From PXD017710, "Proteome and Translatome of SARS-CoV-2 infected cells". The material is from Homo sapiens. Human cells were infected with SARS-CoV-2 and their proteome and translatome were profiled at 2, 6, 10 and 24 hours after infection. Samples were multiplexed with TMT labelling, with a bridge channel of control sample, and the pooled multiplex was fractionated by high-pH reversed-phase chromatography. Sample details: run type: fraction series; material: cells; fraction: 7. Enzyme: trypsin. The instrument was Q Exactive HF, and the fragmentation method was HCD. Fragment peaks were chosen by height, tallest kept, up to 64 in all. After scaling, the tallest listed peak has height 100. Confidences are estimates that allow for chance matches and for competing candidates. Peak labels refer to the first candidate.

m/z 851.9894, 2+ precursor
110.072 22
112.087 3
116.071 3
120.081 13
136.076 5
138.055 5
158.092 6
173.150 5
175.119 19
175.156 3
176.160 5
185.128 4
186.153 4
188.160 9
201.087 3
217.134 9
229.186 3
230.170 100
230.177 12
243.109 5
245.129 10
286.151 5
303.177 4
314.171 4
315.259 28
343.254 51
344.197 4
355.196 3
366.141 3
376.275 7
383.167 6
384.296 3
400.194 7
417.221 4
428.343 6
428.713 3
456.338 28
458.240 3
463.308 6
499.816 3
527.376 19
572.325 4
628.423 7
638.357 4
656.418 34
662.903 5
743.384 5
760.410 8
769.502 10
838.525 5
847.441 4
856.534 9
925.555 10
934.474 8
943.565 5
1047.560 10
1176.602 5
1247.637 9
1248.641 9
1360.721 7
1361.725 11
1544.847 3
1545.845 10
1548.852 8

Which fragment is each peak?
112.09 (Imm-R-NH3), 120.08 (Imm-F), 158.09 (y1-NH3), 175.12 (y1), 185.13 (int. LA), 201.09 (int. AE), 217.13 (int. PF-CO), 230.17 (cleaved tag), 243.11 (int. NQ), 245.13 (int. PF), 286.15 (y2-NH3), 303.18 (y2), 314.17 (int. LAE), 315.26 (a1), 343.25 (b1), 344.20 (int. PFV), 400.19 (y3-NH3), 417.22 (y3), 428.34 (a2), 456.34 (b2), 458.24 (int. PFVN), 527.38 (b3), 628.42 (a4), 656.42 (b4), 743.38 (y6-NH3), 760.41 (y6), 769.50 (b5), 838.53 (b6-H2O), 847.44 (y7), 856.53 (b6), 925.56 (b7-H2O), 934.47 (y8), 943.57 (b7), 1047.56 (y9), 1176.60 (y10), 1247.64 (y11), 1248.64 (y11 M+1), 1360.72 (y12), 1361.73 (y12 M+1)

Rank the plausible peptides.
- (tmt)-LLAELSSPFVNQR 0.99

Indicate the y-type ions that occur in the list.
y1, y2, y3, y6, y7, y8, y9, y10, y11 and y12.

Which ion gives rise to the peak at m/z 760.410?
m/z 760.410 represents y6, namely the last 6 residues (PFVNQR), charge 1+.

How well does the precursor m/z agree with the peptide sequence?
Since the calculated m/z is 851.9881, the error works out to +1.5 ppm.

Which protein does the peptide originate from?
TLC domain-containing protein 4 (TLCD4, Q96MV1), residues 146 to 158.